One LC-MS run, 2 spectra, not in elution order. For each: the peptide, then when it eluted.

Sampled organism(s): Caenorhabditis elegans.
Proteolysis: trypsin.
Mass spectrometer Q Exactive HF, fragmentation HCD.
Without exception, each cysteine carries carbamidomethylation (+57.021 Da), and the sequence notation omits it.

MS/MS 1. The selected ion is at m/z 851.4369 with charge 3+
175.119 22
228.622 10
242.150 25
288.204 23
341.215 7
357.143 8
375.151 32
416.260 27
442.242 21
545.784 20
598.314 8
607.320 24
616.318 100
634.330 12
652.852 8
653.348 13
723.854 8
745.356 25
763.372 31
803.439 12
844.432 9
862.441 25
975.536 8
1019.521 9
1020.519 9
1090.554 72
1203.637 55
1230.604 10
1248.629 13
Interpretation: LQVEHPVSEAITGTDLVEW[Dioxidation]QLR
Confidence: 0.90
Fragment matches: 175.119 = y1, 242.150 = b2, 288.204 = y2, 341.215 = b3, 375.151 = int TGTD, 416.260 = y3, 545.784 = b10++, 607.320 = b5, 616.318 = y4-H2O, 634.330 = y4, 652.852 = b12++, 745.356 = y5-H2O, 763.372 = y5, 803.439 = b7, 844.432 = y6-H2O, 862.441 = y6, 975.536 = y7, 1019.521 = b9, 1020.519 = b9 iso1, 1090.554 = b10, 1203.637 = b11, 1230.604 = y10-H2O, 1248.629 = y10
tR = 130.1 min

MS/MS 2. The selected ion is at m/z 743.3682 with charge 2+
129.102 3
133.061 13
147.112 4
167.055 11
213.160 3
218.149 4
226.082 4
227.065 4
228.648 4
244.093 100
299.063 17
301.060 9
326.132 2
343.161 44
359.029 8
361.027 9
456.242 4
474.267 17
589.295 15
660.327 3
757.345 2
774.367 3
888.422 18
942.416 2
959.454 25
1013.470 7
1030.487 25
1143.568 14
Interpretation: DQVLAANNAN[Deamidated]GQAAK
Confidence: 0.99
Fragment matches: 129.102 = y1-H2O, 147.112 = y1, 213.160 = int VL, 218.149 = y2, 226.082 = b2-H2O, 227.065 = b2-NH3, 244.093 = b2, 326.132 = b3-NH3, 343.161 = b3, 456.242 = b4, 474.267 = y5, 589.295 = y6, 660.327 = y7, 757.345 = y8-NH3, 774.367 = y8, 888.422 = y9, 942.416 = y10-NH3, 959.454 = y10, 1013.470 = y11-NH3, 1030.487 = y11, 1143.568 = y12
tR = 61.4 min